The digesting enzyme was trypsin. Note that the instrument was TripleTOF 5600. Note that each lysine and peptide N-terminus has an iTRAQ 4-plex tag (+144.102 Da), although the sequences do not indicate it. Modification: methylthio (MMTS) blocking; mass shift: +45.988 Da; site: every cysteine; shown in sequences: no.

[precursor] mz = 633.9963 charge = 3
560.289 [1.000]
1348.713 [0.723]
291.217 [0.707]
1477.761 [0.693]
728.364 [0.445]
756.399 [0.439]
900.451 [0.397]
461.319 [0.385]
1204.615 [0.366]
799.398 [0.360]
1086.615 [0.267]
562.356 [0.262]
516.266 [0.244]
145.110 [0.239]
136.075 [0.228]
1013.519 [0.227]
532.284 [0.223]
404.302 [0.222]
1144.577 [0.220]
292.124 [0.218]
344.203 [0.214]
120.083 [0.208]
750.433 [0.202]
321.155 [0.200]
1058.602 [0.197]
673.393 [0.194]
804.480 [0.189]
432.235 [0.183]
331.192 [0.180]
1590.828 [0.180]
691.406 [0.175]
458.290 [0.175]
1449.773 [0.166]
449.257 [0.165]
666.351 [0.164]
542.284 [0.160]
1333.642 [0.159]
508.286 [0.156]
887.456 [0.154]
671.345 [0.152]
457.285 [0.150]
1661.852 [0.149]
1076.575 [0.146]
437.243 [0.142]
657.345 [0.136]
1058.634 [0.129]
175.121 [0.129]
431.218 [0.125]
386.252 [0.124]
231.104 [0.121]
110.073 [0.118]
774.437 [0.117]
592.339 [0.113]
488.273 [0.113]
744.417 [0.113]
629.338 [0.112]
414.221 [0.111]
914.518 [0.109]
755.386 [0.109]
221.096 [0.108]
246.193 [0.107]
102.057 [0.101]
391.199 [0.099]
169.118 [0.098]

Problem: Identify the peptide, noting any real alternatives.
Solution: WTQPVMLTAGYAVYR, very high

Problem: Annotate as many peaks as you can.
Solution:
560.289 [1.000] b(3)
1348.713 [0.723] unknown
291.217 [0.707] unknown
1477.761 [0.693] unknown
728.364 [0.445] y(6)
756.399 [0.439] unknown
900.451 [0.397] y(8)
461.319 [0.385] unknown
1204.615 [0.366] unknown
799.398 [0.360] y(7)
1086.615 [0.267] unknown
562.356 [0.262] unknown
516.266 [0.244] unknown
145.110 [0.239] whole tag
136.075 [0.228] imm(Y)
1013.519 [0.227] unknown
532.284 [0.223] unknown
404.302 [0.222] unknown
1144.577 [0.220] y(10)
292.124 [0.218] unknown
344.203 [0.214] unknown
120.083 [0.208] unknown
750.433 [0.202] unknown
321.155 [0.200] y(2)-NH3
1058.602 [0.197] unknown
673.393 [0.194] unknown
804.480 [0.189] unknown
432.235 [0.183] b(2)
331.192 [0.180] b(1)
1590.828 [0.180] unknown
691.406 [0.175] unknown
458.290 [0.175] unknown
1449.773 [0.166] unknown
449.257 [0.165] unknown
666.351 [0.164] unknown
542.284 [0.160] b(3)-H2O
1333.642 [0.159] unknown
508.286 [0.156] y(4)
887.456 [0.154] b(6)
671.345 [0.152] y(5)
457.285 [0.150] unknown
1661.852 [0.149] unknown
1076.575 [0.146] unknown
437.243 [0.142] y(3)
657.345 [0.136] b(4)
1058.634 [0.129] unknown
175.121 [0.129] y(1)
431.218 [0.125] unknown
386.252 [0.124] unknown
231.104 [0.121] unknown
110.073 [0.118] unknown
774.437 [0.117] unknown
592.339 [0.113] unknown
488.273 [0.113] unknown
744.417 [0.113] unknown
629.338 [0.112] unknown
414.221 [0.111] b(2)-H2O
914.518 [0.109] unknown
755.386 [0.109] unknown
221.096 [0.108] unknown
246.193 [0.107] unknown
102.057 [0.101] unknown
391.199 [0.099] internal GYAV
169.118 [0.098] unknown

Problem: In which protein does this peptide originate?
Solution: Malonyl CoA-acyl carrier protein transacylase (fabD, A0A2W1KDI2), residues 62 to 76.

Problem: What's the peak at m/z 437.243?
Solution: It is y(3) at m/z 437.243: the last 3 residues (VYR), charge 1+.

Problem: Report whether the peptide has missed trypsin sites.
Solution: Missed sites: 0.